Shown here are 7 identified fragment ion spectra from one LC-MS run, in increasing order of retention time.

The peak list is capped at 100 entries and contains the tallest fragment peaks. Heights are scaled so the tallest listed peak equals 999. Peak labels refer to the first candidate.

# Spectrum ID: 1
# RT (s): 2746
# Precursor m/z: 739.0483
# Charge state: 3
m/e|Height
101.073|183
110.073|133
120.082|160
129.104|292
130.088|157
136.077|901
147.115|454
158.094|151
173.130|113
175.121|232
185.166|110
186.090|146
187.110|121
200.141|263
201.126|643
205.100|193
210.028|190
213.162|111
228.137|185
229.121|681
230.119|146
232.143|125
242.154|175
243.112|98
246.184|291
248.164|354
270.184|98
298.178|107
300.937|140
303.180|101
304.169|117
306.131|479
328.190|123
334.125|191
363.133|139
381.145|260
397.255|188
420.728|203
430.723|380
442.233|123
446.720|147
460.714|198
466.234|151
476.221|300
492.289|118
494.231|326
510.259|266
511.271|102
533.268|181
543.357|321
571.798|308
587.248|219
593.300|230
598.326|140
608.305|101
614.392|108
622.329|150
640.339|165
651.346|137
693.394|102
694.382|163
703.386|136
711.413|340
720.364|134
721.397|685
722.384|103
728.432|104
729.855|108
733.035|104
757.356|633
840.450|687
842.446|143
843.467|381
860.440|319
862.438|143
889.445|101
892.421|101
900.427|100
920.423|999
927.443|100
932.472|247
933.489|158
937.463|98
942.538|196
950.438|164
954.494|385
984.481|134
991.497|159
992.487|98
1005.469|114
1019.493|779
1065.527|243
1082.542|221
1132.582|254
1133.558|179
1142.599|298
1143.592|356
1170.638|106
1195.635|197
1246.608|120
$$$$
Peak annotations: 920.423 (b8), 136.077 (Y immonium), 1019.493 (b9), 840.450 (y7), 757.356 (b7), 147.115 (y1), 954.494 (y8), 248.164 (y2), 129.104 (y1-H2O), 1132.582 (b10), 1065.527 (y9-NH3), 587.248 (b5), 420.728 (y7++), 460.714 (b8++), 1195.635 (y10), 101.073 (Q immonium), 533.268 (y9-NH3++), 991.497 (a9), 130.088 (y1-NH3), 598.326 (y10++), 110.073 (H immonium), 492.289 (y4), 733.035 (parent-NH3+++), 892.421 (a8), 927.443 (b16++), 937.463 (y8-NH3)
Suggested sequence: ERADDIGYVLQNPNHMITK at M+1
Posterior probability: 99%
Modifications: none
Chemical formula: C95H152N28O31S
Calculated mass: 2213.0899 Da
Residues whose order the peaks leave open: E1-D5, I6-G7, P13-H15

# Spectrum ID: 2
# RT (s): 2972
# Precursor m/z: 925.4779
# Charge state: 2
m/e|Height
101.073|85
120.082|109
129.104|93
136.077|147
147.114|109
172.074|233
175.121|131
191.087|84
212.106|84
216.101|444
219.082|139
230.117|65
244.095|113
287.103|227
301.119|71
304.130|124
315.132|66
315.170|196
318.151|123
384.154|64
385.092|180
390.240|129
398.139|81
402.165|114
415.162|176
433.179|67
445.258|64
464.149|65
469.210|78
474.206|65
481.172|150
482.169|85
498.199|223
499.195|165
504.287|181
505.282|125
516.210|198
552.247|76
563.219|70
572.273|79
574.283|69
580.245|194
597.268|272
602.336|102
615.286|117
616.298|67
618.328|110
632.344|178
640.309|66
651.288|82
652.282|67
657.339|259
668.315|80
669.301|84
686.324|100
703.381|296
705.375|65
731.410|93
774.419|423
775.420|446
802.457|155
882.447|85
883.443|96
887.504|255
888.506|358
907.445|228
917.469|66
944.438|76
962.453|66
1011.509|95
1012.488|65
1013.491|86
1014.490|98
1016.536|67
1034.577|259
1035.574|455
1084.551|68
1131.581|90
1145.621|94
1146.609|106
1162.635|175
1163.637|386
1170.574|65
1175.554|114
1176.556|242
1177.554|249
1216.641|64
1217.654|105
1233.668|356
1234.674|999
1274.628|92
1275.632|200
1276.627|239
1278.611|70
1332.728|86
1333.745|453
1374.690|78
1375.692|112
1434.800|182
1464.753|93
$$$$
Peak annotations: 1234.674 (y12 isotope), 1035.574 (y10 isotope), 775.420 (y8 isotope), 774.419 (y8), 1163.637 (y11 isotope), 888.506 (y9 isotope), 1233.668 (y12), 703.381 (y7), 597.268 (b6-H2O), 1034.577 (y10), 887.504 (y9), 172.074 (b2), 287.103 (b3), 498.199 (b5-H2O), 516.210 (b5), 504.287 (y5), 632.344 (y6), 415.162 (b4), 1162.635 (y11), 390.240 (y4), 615.286 (b6), 402.165 (int(GDQT)), 120.082 (F immonium), 147.114 (y1), 1217.654 (y12-NH3 isotope), 686.324 (b7), 129.104 (y1-H2O), 101.073 (Q immonium), 398.139 (b4-NH3), 301.119 (int(GDQ)), 1216.641 (y12-NH3)
Suggested sequence: NGDQTVAQFIAAQNGSVK at M+2
Posterior probability: 98%
Modifications: none
Chemical formula: C78H126N24O28
Calculated mass: 1846.9173 Da
Residues whose order the peaks leave open: N1-G2, G15-V17

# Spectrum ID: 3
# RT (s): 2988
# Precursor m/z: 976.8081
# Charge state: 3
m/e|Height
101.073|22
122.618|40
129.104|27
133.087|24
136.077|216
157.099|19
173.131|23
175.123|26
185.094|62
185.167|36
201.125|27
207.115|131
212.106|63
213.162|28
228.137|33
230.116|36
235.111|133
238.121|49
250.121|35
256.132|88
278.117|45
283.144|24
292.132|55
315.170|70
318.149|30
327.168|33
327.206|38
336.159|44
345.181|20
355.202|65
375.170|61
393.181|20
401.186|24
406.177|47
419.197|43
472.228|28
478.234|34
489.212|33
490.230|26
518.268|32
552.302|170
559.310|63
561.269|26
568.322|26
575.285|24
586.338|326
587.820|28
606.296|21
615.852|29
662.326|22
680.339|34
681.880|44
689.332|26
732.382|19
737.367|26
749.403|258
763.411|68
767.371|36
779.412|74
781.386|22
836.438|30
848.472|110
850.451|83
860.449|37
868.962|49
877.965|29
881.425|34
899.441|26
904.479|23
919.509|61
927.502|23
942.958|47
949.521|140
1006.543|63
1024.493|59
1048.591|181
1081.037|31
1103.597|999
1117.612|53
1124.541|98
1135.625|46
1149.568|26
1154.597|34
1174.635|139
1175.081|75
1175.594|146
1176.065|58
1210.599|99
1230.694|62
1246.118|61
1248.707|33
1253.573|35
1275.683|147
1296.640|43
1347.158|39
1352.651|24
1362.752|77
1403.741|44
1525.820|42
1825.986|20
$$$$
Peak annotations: 136.077 (Y immonium), 235.111 (b2), 207.115 (a2), 1210.599 (y22++), 1124.541 (y20++), 1175.081 (y21++), 1246.118 (y23++), 1024.493 (y18++), 942.958 (y17++), 336.159 (b3), 419.197 (b4-H2O), 1296.640 (y24++), 1347.158 (y25++), 767.371 (b8), 1253.573 (y11), 881.425 (y8), 478.234 (y4-NH3), 680.339 (b7), 1081.037 (b20++), 318.149 (b3-H2O), 472.228 (int(VEGW)), 129.104 (y1-H2O), 561.269 (b6-H2O), 899.441 (y16++), 490.230 (b5-H2O), 1352.651 (y12), 662.326 (b7-H2O), 345.181 (int(ATTA))
Suggested sequence: YATTAATSLYSGPYKVEGWNGTNNSFK at M+1
Posterior probability: 99%
Modifications: none
Chemical formula: C132H191N33O43
Calculated mass: 2926.3774 Da
Residues whose order the peaks leave open: Y1-A2, G12-K15, E17-W19, G21-K27

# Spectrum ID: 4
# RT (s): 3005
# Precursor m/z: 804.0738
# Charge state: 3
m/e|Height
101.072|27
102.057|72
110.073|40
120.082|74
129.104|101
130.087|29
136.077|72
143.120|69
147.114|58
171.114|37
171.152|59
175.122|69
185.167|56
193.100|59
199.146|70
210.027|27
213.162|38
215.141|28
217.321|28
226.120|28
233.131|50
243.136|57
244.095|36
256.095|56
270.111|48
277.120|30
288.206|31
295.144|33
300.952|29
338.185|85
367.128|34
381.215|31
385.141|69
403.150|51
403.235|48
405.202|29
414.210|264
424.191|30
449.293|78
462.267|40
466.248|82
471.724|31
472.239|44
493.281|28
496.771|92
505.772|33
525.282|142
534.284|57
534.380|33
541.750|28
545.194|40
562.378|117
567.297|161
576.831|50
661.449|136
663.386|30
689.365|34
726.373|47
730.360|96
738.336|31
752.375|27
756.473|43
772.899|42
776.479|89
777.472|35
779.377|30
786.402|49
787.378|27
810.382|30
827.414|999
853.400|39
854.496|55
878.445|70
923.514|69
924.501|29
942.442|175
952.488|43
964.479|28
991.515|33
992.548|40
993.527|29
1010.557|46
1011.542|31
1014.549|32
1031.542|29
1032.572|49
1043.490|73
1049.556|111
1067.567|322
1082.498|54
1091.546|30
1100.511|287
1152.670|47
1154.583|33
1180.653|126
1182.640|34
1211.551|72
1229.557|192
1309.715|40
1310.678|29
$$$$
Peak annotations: 827.414 (y6), 1067.567 (b10), 1100.511 (y9), 414.210 (y6++), 1229.557 (y10), 942.442 (y7), 567.297 (y4), 525.282 (b10-H2O++), 661.449 (b6), 1180.653 (b11), 562.378 (b5), 1049.556 (b10-H2O), 730.360 (y5), 496.771 (b9-H2O++), 776.479 (b7), 338.185 (y2), 466.248 (y3), 449.293 (b4), 1043.490 (y8), 1211.551 (y10-H2O), 102.057 (E immonium), 136.077 (Y immonium), 199.146 (b2), 143.120 (int(GI-CO)), 175.122 (y1), 923.514 (b8), 171.152 (a2), 243.136 (int(IE)), 534.284 (b10++), 185.167 (int(VL-CO)), 1082.498 (y9-H2O), 403.150 (int(EGTD)), 110.073 (H immonium), 213.162 (int(VL)), 171.114 (int(GI)), 505.772 (b9++), 534.380 (a5), 471.724 (y7++), 810.382 (y6-NH3), 405.202 (y6-H2O++), 541.750 (y9-H2O++), 215.141 (int(IE-CO)), 101.072 (Q immonium)
Suggested sequence: VVLHLVDM[Oxidation]SGIEGTDPYTQYR at M+1
Posterior probability: 99%
Modifications: oxidation on M8
Chemical formula: C106H165N27O35S
Calculated mass: 2408.1682 Da
Residues whose order the peaks leave open: L3-H4

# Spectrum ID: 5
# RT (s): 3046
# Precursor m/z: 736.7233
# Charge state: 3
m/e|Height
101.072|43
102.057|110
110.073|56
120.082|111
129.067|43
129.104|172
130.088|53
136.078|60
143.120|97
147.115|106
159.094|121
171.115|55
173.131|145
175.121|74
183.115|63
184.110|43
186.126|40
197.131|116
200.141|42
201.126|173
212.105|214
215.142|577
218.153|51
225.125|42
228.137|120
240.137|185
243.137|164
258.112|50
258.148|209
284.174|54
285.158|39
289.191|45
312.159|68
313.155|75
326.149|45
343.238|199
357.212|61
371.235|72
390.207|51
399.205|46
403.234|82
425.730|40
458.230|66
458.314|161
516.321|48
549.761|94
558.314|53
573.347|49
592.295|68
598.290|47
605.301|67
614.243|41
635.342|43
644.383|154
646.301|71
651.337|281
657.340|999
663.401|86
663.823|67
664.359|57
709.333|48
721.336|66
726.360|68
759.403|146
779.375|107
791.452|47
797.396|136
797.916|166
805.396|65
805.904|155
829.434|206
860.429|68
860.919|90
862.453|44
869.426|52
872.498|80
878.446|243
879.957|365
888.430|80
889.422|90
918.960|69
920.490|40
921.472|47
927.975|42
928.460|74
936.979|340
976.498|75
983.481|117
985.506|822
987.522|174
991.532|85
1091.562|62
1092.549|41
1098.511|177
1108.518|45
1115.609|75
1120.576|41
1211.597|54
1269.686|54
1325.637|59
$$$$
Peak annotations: 258.148 (b3), 343.238 (a4), 240.137 (b3-H2O), 1098.511 (y9), 201.126 (b2), 129.104 (y1-H2O), 805.904 (y14++ isotope), 173.131 (a2), 797.396 (y7), 159.094 (W immonium), 983.481 (y8), 102.057 (E immonium), 779.375 (y7-H2O), 147.115 (y1), 549.761 (y9++), 860.919 (y15-NH3++), 371.235 (b4), 918.960 (y16++), 726.360 (y6), 860.429 (y15-H2O++), 805.396 (y14++), 183.115 (b2-H2O), 1325.637 (y11), 110.073 (H immonium), 1211.597 (y10), 284.174 (y2), 130.088 (y1-NH3), 869.426 (y15++), 709.333 (y6-NH3), 598.290 (y5), 399.205 (y7++), 101.072 (Q immonium), 285.158 (int(VQG))
Suggested sequence: LSGIVQGNLNIDWAQNEAHK at M+1
Posterior probability: 99%
Modifications: none
Chemical formula: C96H151N29O31
Calculated mass: 2206.1131 Da
Residues whose order the peaks leave open: L1-S2, G7-L9, N16-A18

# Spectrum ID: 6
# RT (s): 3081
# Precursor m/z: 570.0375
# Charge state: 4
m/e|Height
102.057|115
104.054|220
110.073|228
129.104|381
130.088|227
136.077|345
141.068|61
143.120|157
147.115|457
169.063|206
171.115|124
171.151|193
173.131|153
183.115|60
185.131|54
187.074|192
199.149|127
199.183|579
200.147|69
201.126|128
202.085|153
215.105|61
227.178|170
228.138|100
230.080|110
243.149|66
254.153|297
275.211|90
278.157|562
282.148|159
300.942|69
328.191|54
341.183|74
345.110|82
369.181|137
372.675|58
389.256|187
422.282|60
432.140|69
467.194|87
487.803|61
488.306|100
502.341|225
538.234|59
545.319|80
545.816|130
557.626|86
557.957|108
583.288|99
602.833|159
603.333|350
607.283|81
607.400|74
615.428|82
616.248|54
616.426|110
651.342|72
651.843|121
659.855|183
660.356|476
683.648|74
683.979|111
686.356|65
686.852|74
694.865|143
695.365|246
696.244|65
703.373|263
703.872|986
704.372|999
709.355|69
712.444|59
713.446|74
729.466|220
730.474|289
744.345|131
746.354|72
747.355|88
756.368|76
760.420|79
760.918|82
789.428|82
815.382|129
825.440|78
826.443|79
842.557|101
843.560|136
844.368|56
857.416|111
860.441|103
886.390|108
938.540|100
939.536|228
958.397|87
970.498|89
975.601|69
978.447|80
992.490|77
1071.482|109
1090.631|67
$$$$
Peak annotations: 199.183 (a2), 278.157 (y2), 147.115 (y1), 129.104 (y1-H2O), 136.077 (Y immonium), 110.073 (H immonium), 130.088 (y1-NH3), 104.054 (M immonium), 227.178 (b2), 744.345 (y6), 815.382 (y7), 102.057 (E immonium), 683.979 (y17+++ isotope), 467.194 (int(HVDD)), 607.283 (y5), 978.447 (y8), 683.648 (y17+++), 372.675 (y6++)
Suggested sequence: LLAEYHDIDNLYAHVDDMK at M+2
Posterior probability: 85%
Modifications: none
Chemical formula: C101H151N25O33S
Calculated mass: 2274.0627 Da
Residues whose order the peaks leave open: A3-L11, V15-D17

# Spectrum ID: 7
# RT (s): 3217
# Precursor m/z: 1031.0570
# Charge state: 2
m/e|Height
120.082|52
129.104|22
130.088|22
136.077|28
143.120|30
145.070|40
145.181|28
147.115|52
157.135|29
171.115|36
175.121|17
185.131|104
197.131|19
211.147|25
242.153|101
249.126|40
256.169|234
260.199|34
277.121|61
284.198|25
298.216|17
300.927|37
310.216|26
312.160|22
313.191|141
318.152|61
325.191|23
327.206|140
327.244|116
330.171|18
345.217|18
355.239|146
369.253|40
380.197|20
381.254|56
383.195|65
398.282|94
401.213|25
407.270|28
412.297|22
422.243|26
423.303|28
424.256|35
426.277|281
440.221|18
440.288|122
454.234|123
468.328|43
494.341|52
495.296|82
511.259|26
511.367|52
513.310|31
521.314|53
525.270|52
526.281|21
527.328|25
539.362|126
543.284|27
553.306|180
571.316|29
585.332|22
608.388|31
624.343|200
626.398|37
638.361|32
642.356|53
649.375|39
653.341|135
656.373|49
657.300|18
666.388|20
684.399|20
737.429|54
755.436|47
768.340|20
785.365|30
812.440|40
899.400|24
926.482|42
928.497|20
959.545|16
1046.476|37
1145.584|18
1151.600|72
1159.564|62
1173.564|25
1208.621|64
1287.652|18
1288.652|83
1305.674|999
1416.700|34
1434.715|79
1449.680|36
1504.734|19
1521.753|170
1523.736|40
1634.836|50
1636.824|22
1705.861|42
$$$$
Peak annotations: 1305.674 (y11), 426.277 (b5), 256.169 (b3), 1521.753 (y13), 355.239 (b4), 313.191 (int(AAVA)), 653.341 (y11++), 539.362 (b6), 327.244 (a4), 185.131 (b2), 242.153 (int(AAV)), 398.282 (a5), 1288.652 (y11-NH3), 1434.715 (y12), 1151.600 (y9), 1208.621 (y10), 737.429 (b8-H2O), 521.314 (y4), 120.082 (F immonium), 511.367 (a6), 147.115 (y1), 1634.836 (y14), 755.436 (b8), 926.482 (y7), 1705.861 (y15), 812.440 (y6), 649.375 (y5), 626.398 (b7), 171.115 (int(AV)), 1416.700 (y12-H2O), 260.199 (y2), 608.388 (b7-H2O), 143.120 (int(AV-CO)), 157.135 (a2), 407.270 (y3), 136.077 (Y immonium), 284.198 (int(VAL)), 1636.824 (b16-NH3), 130.088 (y1-NH3), 312.160 (int(LSE-H2O)), 129.104 (y1-H2O), 380.197 (int(PGPQ)), 1504.734 (y13-NH3), 330.171 (int(LSE))
Suggested sequence: LAAVALSEPGPQNYQNFIK at M+1
Posterior probability: 99%
Modifications: none
Chemical formula: C94H146N24O28
Calculated mass: 2059.0738 Da
Residues whose order the peaks leave open: L1-A2, P11-Q12

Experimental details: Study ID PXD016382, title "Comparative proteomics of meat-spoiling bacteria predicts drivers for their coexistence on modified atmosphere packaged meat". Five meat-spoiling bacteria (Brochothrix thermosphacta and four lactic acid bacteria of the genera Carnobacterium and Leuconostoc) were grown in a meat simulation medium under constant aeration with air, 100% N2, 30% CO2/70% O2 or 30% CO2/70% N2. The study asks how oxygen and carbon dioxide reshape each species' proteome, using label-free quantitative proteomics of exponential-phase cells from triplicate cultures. Experimental condition: material: bacterial cells; medium: meat simulation medium; time: exponential growth phase. The proteins underwent trypsin digestion. The spectra come from Q Exactive HF-X, and fragmentation was by HCD.